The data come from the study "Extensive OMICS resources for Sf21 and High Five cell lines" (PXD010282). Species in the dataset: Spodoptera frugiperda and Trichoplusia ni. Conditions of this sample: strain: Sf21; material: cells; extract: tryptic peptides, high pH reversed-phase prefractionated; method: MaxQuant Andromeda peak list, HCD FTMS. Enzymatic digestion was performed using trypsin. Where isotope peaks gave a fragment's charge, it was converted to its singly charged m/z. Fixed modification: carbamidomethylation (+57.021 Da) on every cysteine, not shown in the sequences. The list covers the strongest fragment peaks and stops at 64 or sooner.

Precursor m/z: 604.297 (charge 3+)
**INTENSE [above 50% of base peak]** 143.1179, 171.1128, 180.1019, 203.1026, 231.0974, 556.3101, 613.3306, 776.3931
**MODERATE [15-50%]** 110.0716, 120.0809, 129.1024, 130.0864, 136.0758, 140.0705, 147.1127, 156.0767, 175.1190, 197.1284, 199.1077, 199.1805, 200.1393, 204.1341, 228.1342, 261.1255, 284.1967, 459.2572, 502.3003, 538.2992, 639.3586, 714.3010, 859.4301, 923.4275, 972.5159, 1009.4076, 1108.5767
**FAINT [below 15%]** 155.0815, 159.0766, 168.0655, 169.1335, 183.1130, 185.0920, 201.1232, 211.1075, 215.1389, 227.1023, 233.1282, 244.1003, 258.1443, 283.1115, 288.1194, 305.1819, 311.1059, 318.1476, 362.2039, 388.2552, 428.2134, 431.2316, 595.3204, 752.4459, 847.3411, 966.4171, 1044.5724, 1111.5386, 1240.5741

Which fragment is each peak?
{"147.1127": "y1", "388.2552": "y3", "502.3003": "y4", "639.3586": "y5", "752.4459": "y6", "1111.5386": "y9", "1240.5741": "y10", "231.0974": "b2", "129.1024": "y1-H2O", "130.0864": "y1-NH3", "258.1443": "y2-NH3", "203.1026": "a2", "110.0716": "imm(H)"}

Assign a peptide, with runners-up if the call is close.
TELNIEDEDIHNLQK (very strong, 99%)

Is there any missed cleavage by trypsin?
Count: 0.

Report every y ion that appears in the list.
y1, y3, y4, y5, y6, y9 and y10.

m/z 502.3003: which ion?
mz=502.3003; ion=y4; description=the last 4 residues (NLQK), charge 1+